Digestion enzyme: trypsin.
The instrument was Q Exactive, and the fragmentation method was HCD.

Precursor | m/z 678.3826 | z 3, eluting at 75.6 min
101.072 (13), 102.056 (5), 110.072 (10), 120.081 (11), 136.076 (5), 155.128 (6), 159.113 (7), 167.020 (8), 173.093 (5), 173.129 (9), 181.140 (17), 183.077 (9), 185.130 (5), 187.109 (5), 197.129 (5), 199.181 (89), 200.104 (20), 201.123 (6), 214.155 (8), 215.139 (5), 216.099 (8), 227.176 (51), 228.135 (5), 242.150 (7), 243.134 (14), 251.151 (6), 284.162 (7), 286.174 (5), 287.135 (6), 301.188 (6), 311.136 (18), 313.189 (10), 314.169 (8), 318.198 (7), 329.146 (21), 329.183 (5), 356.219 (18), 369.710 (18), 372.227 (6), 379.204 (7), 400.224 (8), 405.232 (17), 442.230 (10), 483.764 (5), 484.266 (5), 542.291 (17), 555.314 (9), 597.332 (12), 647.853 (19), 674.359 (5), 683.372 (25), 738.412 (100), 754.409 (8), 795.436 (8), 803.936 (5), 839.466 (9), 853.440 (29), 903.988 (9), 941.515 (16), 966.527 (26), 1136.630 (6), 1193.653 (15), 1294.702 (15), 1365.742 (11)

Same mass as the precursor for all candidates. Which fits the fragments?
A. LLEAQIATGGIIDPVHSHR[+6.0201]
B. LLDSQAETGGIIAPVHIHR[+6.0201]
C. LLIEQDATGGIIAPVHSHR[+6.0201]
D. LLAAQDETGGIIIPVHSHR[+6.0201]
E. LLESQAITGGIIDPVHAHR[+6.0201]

LLEAQIATGGIIDPVHSHR[+6.0201], candidate A. b and y ions with a match: 21 for A, 4 for B, 8 for C, 8 for D and 7 for E.

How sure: 99%
Marked peaks: {"101.072": "imm Q", "102.056": "imm E", "110.072": "imm H", "173.093": "AT internal", "181.140": "y1", "185.130": "IA internal", "197.129": "PV internal", "199.181": "a2", "200.104": "AQ internal", "214.155": "QI-CO internal", "215.139": "LE-CO internal", "216.099": "TGG internal", "227.176": "b2", "228.135": "GGI internal", "242.150": "QI internal", "243.134": "LE internal", "287.135": "ATGG internal", "311.136": "EAQ-H2O internal", "313.189": "AQI internal", "318.198": "y2", "329.146": "EAQ internal", "329.183": "TGGI internal", "356.219": "b3", "369.710": "y6²⁺", "405.232": "y3", "442.230": "LEAQ internal", "483.764": "y8²⁺", "484.266": "y8²⁺ M+1", "542.291": "y4", "555.314": "b5", "597.332": "y11²⁺", "647.853": "y12²⁺", "683.372": "y13²⁺", "738.412": "y6", "795.436": "y15-NH3²⁺", "839.466": "y16²⁺", "853.440": "y7", "903.988": "y17²⁺", "966.527": "y8", "1136.630": "y10", "1193.653": "y11", "1294.702": "y12", "1365.742": "y13"}